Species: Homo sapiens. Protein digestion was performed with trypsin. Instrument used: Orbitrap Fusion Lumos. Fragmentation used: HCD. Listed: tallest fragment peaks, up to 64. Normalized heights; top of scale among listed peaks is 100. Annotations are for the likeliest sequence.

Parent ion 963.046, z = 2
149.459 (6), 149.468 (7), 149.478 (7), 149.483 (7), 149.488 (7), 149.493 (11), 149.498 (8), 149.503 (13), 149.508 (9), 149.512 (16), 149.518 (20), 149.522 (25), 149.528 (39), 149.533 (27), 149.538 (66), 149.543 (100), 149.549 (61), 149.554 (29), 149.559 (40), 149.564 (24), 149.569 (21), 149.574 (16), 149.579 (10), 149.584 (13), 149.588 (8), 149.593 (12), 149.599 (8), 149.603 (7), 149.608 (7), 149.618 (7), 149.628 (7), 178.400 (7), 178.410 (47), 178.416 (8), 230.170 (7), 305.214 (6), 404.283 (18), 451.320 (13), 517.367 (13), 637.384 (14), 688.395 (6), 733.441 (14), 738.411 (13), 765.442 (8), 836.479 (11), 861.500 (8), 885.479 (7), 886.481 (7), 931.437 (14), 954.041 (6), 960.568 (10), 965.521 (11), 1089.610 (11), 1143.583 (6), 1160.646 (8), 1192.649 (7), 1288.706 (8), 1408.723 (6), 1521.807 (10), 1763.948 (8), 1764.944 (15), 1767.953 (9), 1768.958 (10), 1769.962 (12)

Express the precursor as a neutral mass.
The value is 1924.077 Da, the product of (m/z − 1.00728) and 2.

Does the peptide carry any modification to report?
Yes, namely a TMTpro tag on the N-terminus and a TMTpro tag on K12.

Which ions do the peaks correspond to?
404.283,b1
637.384,y3
733.441,b4
517.367,b2
451.320,y1
965.521,y6
836.479,y5
1089.610,b7
960.568,b6
1521.807,y11
861.500,b5
1288.706,b9
1160.646,b8
765.442,y4
1192.649,y8
305.214,intact tag
1408.723,y10
954.041,p-H2O^2

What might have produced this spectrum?
1. [+304.2071]-VLTDQVEAQGEK[+304.2071] (almost certain)

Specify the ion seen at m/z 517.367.
The signal at m/z 517.367 corresponds to b2, namely the first 2 residues (VL), charge 1+.

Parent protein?
Liprin-beta-1 (PPFIBP1, Q86W92), residues 122 to 133; number of other genes with the same peptide: 1.